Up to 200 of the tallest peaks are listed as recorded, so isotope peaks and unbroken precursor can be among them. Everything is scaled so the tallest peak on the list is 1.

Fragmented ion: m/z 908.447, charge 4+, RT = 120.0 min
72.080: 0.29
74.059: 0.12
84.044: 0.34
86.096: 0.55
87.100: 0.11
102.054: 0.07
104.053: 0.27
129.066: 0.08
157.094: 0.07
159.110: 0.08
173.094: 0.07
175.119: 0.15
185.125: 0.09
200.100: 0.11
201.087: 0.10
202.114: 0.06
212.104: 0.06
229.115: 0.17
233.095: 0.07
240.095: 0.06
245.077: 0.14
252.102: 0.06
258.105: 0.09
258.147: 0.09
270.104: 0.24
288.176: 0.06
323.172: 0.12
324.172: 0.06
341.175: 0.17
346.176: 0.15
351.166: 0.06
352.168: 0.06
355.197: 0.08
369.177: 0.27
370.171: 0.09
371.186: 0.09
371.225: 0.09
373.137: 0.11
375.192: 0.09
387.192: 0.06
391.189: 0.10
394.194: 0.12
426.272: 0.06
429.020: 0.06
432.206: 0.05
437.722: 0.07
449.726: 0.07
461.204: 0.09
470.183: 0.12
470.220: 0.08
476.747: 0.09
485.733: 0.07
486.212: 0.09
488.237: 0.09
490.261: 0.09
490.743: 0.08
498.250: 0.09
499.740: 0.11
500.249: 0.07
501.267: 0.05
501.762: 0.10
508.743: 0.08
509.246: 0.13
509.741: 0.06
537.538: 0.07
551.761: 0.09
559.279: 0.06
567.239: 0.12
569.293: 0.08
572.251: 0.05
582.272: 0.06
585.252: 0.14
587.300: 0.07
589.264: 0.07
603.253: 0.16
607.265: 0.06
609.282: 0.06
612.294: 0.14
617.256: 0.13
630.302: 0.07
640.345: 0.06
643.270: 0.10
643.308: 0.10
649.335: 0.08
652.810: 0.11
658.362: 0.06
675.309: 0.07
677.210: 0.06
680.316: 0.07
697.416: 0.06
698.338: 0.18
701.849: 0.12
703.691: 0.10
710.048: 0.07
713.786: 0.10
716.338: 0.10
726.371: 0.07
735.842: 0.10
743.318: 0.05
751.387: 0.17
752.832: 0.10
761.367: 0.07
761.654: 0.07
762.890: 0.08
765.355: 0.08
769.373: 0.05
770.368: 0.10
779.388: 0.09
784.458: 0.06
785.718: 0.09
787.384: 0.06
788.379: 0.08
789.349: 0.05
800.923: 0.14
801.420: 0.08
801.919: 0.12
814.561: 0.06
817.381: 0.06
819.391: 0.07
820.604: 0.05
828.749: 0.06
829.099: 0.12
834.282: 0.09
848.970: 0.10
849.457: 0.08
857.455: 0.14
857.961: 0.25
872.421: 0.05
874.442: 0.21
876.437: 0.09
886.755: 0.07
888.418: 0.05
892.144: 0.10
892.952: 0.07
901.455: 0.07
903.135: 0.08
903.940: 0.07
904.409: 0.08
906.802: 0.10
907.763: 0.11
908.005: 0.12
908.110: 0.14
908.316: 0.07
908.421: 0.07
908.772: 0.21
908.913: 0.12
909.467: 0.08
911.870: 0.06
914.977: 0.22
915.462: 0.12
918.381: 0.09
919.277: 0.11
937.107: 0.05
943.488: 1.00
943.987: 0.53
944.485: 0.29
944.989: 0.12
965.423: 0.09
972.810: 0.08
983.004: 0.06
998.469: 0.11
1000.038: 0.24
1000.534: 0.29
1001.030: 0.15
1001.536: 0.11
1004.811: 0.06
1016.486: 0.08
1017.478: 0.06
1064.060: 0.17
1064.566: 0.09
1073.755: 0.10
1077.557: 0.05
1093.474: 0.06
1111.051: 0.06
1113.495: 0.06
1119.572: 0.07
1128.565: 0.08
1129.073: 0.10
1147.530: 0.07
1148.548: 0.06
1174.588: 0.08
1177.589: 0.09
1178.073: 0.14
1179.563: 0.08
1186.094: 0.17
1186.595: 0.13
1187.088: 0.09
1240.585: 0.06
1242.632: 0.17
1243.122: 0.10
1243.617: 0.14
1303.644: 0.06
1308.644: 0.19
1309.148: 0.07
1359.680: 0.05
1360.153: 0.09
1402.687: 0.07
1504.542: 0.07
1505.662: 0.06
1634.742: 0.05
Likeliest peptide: EASVTDLAQTMLDEQLGDLVVVEGDKPVGMVTDR, 0.90
Modified residues: none; Molecular formula: C153H256N40O57S2; Share of listed intensity explained: 49%; Backbone bonds with an ion: 25 of 33; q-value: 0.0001; Precursor neutral mass: 3629.759 Da
Assigned peaks: y(1) 175.119 | y(3) 391.189 | y(4) 490.261 | y(8) 874.442 | y(8)++ 437.722 | y(10)++ 559.279 | y(11) 1174.588 | y(12) 1303.644 | y(13) 1402.687 | y(13)++ 701.849 | y(14)++ 751.387 | y(14)+++ 501.267 | y(15)++ 800.923 | y(16)++ 857.455 | y(17)++ 914.977 | y(18)++ 943.488 | y(19)++ 1000.038 | y(20)++ 1064.060 | y(21)++ 1128.565 | y(22)++ 1186.094 | y(23)++ 1242.632 | y(23)+++ 828.749 | b(2) 201.087 | b(4) 387.192 | b(5) 488.237 | b(6) 603.253 | b(7) 716.338 | b(8) 787.384 | b(10) 1016.486 | b(11) 1147.530 | y(12)-H2O++ 643.308 | y(21)-H2O++ 1119.572 | y(22)-NH3++ 1177.589 | b(3)-H2O 270.104 | b(4)-H2O 369.177 | b(5)-H2O 470.220 | b(6)-H2O 585.252 | b(7)-H2O 698.338 | b(8)-H2O 769.373 | b(10)-H2O 998.469 | a(1) 102.054 | a(2) 173.094 | prec-H2O++++ 903.940 | int. TM 233.095 | int. DE 245.077 | int. ASV 258.147 | int. TML 346.176 | int. DEQ 373.137 | int. TMLD 461.204 | immonium V 72.080 | immonium T 74.059 | immonium E-H2O 84.044 | immonium L/I 86.096 | immonium M 104.053 | immonium L/I M+1 87.100 | y(15)++ M+1 801.420 | y(15)++ M+2 801.919 | y(16)++ M+1 857.961 | y(18)++ M+1 943.987 | y(18)++ M+2 944.485 | y(18)++ M+3 944.989 | y(19)++ M+1 1000.534 | y(19)++ M+2 1001.030 | y(19)++ M+3 1001.536 | y(20)++ M+1 1064.566 | y(21)++ M+1 1129.073 | y(22)++ M+1 1186.595 | y(22)++ M+2 1187.088

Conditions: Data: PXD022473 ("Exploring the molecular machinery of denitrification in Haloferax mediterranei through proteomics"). Origin (species): Haloferax mediterranei ATCC 33500. Recorded for this sample: strain: R-4 (ATCC 33500); material: membrane fraction (detergent micelles); genotype: wild type; treatment: anaerobic with 50 mM nitrate (denitrifying); time: 6 days anaerobic incubation; medium: 20% salt water with 0.5% yeast extract; extract: Triton X-100 solubilised membrane proteins; method: reversed-phase peptide LC, positive ESI QTOF, Auto MS/MS. Peptides were produced with trypsin as the protease. The experiment used CID for fragmentation.